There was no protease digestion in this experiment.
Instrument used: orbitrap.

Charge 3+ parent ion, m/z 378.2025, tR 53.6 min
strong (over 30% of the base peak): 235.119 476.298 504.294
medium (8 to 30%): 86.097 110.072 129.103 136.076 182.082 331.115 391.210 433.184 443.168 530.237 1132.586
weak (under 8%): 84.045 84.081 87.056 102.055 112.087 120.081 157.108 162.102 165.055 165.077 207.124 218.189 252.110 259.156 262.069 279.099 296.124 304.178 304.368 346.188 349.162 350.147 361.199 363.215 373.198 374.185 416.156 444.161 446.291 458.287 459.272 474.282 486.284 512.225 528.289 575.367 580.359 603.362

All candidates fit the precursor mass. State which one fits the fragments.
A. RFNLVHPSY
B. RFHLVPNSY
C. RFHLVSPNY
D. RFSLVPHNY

Best fit: D

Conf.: confident, 99%
Fragment annotation: {"immonium L/I": 86.097, "immonium N": 87.056, "immonium H": 110.072, "immonium R-NH3": 112.087, "immonium F": 120.081, "immonium Y": 136.076, "y1": 182.082, "int PH-CO": 207.124, "int PH": 235.119, "int HN": 252.110, "y2-NH3": 279.099, "y2": 296.124, "b2": 304.178, "int PHN": 349.162, "a3": 363.215, "b3-H2O": 373.198, "b3-NH3": 374.185, "b3": 391.210, "y3-NH3": 416.156, "y3": 433.184, "a4": 476.298, "b4-H2O": 486.284, "b4": 504.294, "y4-H2O": 512.225, "y4": 530.237, "a5": 575.367, "b5": 603.362, "parent": 1132.586}